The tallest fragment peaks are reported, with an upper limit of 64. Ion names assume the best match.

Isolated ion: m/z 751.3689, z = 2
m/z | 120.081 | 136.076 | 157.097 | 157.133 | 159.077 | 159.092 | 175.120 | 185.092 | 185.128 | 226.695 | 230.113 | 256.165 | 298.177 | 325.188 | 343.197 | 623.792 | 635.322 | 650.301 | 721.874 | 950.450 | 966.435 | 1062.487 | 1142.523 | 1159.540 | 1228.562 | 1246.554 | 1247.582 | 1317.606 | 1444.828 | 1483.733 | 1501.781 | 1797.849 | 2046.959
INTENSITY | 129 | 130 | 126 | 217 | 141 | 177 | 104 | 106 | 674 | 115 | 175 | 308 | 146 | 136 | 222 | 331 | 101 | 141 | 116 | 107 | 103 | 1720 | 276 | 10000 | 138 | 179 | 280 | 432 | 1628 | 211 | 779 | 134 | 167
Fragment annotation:
ion	m/z
y1	175.120
y5	635.322
y9	1062.487
y10	1159.540
y11 2+	623.792
y12	1317.606
b2	185.128
b3	256.165
b4	343.197
y10-NH3	1142.523
y11-H2O	1228.562
y12-H2O 2+	650.301
b4-H2O	325.188
a2	157.133
internal SP-CO	157.097
internal AS	159.077
internal SP	185.092
internal AAS	230.113
Candidates: {"IAASPPNTDELMSR": "90%"}
Protein match: TGF-beta-activated kinase 1 and MAP3K7-binding protein 2 (TAB2, Q9NYJ8); Precursor neutral mass: 1500.723 Da; Stretches of unproven order: I1-A2, P6-D9, E10-S13

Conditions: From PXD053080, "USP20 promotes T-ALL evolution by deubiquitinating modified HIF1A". The sample originates from Homo sapiens. Sample conditions: material: cell lysate immunoprecipitate; genotype: USP20-Flag overexpression; treatment: control IgG pull-down. The protein sample was treated with trypsin for digestion. Analysis was carried out on Orbitrap Exploris 480. Charge deconvolution was applied to those fragments whose charge was readable.